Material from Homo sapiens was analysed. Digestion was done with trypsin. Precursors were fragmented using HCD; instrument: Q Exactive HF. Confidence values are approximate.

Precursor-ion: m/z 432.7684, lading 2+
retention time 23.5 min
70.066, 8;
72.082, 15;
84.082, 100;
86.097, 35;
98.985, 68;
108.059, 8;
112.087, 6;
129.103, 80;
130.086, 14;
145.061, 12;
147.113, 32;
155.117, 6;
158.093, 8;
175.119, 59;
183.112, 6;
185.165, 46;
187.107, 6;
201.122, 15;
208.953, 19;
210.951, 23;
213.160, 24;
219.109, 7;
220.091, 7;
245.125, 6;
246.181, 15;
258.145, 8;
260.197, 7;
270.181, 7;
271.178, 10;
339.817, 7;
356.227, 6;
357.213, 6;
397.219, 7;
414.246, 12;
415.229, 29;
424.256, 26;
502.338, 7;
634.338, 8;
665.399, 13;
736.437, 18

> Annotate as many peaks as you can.
147.113 → y1
246.181 → y2
502.338 → y4
665.399 → y5
736.437 → y6
129.103 → y1-H2O
130.086 → y1-NH3
357.213 → y3-NH3
183.112 → b2-NH3
424.256 → parent-NH3^2
72.082 → immonium V
84.082 → immonium K-NH3

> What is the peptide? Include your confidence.
1) KAYKQVK (99%)